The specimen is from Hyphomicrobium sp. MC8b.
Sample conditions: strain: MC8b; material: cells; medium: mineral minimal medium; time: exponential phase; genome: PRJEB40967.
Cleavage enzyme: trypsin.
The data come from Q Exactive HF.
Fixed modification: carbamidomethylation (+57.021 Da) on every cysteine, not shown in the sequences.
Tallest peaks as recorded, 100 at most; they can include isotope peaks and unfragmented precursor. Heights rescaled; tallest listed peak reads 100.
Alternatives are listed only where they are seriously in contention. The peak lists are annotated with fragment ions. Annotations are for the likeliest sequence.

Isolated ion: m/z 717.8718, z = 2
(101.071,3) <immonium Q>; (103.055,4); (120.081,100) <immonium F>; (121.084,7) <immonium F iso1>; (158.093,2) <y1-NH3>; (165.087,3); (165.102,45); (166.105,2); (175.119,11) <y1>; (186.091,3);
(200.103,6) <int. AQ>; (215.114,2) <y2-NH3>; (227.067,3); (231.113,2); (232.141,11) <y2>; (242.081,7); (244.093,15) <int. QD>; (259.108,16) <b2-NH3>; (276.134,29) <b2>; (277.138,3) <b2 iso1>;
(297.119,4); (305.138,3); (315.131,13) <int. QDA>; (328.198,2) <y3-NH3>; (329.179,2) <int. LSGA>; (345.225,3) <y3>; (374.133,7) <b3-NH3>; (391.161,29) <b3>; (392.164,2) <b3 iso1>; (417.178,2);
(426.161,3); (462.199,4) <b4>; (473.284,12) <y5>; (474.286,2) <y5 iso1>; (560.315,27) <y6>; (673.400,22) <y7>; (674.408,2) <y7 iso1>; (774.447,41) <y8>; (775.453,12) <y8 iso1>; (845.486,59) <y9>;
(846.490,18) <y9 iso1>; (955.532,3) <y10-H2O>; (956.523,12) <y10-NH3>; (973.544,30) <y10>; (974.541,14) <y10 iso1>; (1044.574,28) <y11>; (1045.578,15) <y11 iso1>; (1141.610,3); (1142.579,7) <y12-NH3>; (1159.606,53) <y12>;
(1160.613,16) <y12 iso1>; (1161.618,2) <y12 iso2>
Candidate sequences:
1. FQDAQATLSGALGR, near certain
PTMs: none; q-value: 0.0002; Source protein: LemA protein (SAMN04488557_3482, A0A1I7NTV1); Residues the ladder does not order: F1-Q2, G10-A11